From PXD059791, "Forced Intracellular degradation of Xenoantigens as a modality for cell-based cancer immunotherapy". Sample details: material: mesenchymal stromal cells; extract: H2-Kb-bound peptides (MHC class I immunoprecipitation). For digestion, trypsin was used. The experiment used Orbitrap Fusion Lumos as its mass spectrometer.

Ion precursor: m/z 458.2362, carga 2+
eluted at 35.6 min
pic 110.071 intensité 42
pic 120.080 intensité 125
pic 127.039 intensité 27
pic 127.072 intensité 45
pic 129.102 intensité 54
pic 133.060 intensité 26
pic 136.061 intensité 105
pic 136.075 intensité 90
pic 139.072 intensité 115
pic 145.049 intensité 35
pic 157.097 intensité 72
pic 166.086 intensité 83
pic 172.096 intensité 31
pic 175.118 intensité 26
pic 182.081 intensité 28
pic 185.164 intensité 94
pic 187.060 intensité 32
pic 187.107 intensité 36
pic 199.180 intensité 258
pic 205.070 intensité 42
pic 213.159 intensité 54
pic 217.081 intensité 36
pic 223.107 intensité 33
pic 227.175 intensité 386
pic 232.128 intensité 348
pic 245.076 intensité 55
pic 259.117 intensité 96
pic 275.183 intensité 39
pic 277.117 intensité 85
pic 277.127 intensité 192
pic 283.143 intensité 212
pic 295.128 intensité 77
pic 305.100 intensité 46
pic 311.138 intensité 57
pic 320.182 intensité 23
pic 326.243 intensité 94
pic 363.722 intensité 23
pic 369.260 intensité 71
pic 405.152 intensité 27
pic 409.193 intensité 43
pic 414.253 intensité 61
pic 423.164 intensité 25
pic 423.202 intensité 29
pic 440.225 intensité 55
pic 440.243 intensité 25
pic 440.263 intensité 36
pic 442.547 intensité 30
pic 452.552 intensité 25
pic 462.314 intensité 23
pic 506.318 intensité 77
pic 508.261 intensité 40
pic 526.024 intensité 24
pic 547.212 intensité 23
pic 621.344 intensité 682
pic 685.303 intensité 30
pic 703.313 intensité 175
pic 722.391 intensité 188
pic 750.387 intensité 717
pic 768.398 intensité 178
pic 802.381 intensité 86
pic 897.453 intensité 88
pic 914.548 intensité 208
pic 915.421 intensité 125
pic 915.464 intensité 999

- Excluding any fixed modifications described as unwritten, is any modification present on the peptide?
  None to report.

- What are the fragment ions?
  915.464 is precursor | 750.387 is b6 | 621.344 is b5 | 722.391 is a6 | 703.313 is y5 | 120.080 is Imm-F | 185.164 is a2 | 802.381 is y6 | 277.117 is y2-H2O | 166.086 is y1 | 295.128 is y2 | 506.318 is b4 | 369.260 is b3 | 213.159 is b2 | 409.193 is int(RHD) | 110.071 is Imm-H | 508.261 is int(VRHD) | 685.303 is y5-H2O | 547.212 is y4

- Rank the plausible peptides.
  LVRHDEF, probability 99%